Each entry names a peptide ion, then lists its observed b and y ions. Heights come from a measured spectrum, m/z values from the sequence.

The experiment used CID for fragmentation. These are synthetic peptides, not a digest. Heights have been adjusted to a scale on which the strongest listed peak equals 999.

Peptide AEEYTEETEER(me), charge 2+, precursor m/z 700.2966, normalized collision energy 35
201.087 80 b2
318.177 190 y2
330.130 270 b3
339.159 10 y5²⁺
447.220 200 y3
493.193 310 b4
535.735 20 y8²⁺
548.267 589 y4
594.241 320 b5
600.257 370 y9²⁺
664.778 230 y10²⁺
677.310 739 y5
723.283 170 b6
806.353 629 y6
852.326 130 b7
907.400 999 y7
953.373 120 b8
1070.464 629 y8
1082.416 150 b9
1199.506 370 y9
1211.459 110 b10

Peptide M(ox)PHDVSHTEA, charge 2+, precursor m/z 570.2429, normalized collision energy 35
245.095 30 b2
320.145 20 y3
382.154 10 b3
448.199 999 y8²⁺
461.198 60 b8²⁺
497.181 20 b4
525.719 170 b9²⁺
544.236 20 y5
643.305 20 y6
758.332 20 y7
820.341 30 b7
895.390 110 y8
921.388 10 b8

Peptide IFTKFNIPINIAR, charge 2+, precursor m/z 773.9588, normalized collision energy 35
261.160 31 b2
359.240 31 y3
362.207 62 b3
473.283 47 y4
490.302 31 b4
593.359 156 y10²⁺
637.371 156 b5
643.883 375 y11²⁺
683.420 999 y6
686.903 31 b12²⁺
717.417 109 y12²⁺
751.414 203 b6
796.504 172 y7
864.498 359 b7
910.547 484 y8
961.551 16 b8
1057.615 765 y9
1074.635 31 b9
1185.710 47 y10
1286.758 62 y11
1301.762 31 b11
1372.799 109 b12

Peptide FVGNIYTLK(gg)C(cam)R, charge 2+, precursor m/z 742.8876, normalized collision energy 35
247.144 40 b2
304.166 40 b3
335.150 200 y2
396.213 10 y5²⁺
418.208 90 b4
477.745 40 y6²⁺
531.293 290 b5
534.287 40 y7²⁺
575.816 30 b9²⁺
577.287 569 y3
591.308 80 y8²⁺
619.819 470 y9²⁺
655.832 70 b10²⁺
669.353 120 y10²⁺
690.372 260 y4
694.356 170 b6
791.419 529 y5
795.404 30 b7
908.488 70 b8
954.483 999 y6
1067.567 140 y7
1150.625 100 b9
1181.609 50 y8
1238.631 170 y9
1310.656 40 b10
1337.699 50 y10

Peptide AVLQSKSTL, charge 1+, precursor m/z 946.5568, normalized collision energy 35
284.197 40 b3
412.255 170 b4
448.277 200 y4
499.287 460 b5
535.309 430 y5
627.382 519 b6
663.367 150 y6
714.414 999 b7
776.451 410 y7
815.462 759 b8
875.520 20 y8

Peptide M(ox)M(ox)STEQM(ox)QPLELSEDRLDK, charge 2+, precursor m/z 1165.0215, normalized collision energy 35
531.325 272 y4
612.200 91 b5
646.352 182 y5
862.427 272 y7
887.294 182 b7
975.511 454 y8
1015.353 182 b8
1017.986 363 y17²⁺
1091.969 999 b18²⁺
1104.553 272 y9
1112.406 91 b9
1314.690 818 y11
1354.532 91 b11
1442.749 182 y12
1589.784 91 y13
1717.843 182 y14
1798.718 182 b15

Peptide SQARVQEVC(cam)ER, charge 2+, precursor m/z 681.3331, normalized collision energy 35
216.098 70 b2
271.656 30 b5²⁺
287.135 70 b3
304.162 80 y2
335.685 20 b6²⁺
346.655 20 y5²⁺
410.685 20 y6²⁺
443.236 200 b4
449.741 40 b8²⁺
460.219 20 y7²⁺
464.192 250 y3
529.756 40 b9²⁺
538.269 30 y8²⁺
542.305 80 b5
563.261 909 y4
573.788 130 y9²⁺
594.277 50 b10²⁺
637.817 130 y10²⁺
670.363 170 b6
692.303 160 y5
799.406 999 b7
820.362 360 y6
898.474 559 b8
919.430 579 y7
1058.505 270 b9
1146.568 20 y9
1187.547 889 b10

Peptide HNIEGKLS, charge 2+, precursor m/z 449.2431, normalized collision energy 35
202.629 24 y4²⁺
219.134 658 y2
252.109 611 b2
340.180 364 b6²⁺
347.229 24 y3
365.193 35 b3
380.714 212 y7²⁺
396.722 24 b7²⁺
551.257 24 b5
646.377 505 y6
679.352 306 b6
760.420 999 y7